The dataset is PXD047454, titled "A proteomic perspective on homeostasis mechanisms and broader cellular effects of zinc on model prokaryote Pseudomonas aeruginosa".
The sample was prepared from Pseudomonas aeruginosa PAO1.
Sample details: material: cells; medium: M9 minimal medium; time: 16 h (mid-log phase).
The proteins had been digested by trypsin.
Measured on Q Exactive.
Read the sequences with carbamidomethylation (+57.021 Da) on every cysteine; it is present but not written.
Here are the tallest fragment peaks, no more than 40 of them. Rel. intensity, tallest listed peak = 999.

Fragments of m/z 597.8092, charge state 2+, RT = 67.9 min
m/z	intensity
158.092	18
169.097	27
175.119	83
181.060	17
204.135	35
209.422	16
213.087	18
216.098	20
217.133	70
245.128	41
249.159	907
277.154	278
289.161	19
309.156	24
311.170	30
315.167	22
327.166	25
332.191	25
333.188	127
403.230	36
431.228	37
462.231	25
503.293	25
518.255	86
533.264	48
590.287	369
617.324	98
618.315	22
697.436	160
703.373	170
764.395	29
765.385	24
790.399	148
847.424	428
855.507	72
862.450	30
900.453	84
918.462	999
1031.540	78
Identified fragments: {"y1-NH3": 158.092, "y1": 175.119, "internal-AGS": 216.098, "a2": 249.159, "b2": 277.154, "internal-GSLG": 315.167, "y3": 333.188, "y4": 462.231, "y5": 533.264, "y6": 590.287, "y7": 703.373, "y8": 790.399, "y9": 847.424, "y10-H2O": 900.453, "y10": 918.462, "y11": 1031.540}
ID: YLAGSLGAEGTR [99%]
Mods: none
Monoisotopic mass: 1193.6041 Da
Bond coverage: 10 of 11
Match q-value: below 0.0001
Protein match: Enoyl-[acyl-carrier-protein] reductase [NADH] FabI (fabI, Q9ZFE4)
Species: Pseudomonas aeruginosa
Order not shown by the fragments: G10-T11
Further peaks fit a co-eluting peptide: ESDPFVDAQGK, charge 2, m/z 596.78; its peaks: y2 204.135, y3 332.191, y4 403.230, y5 518.255, y6 617.324, y7 764.395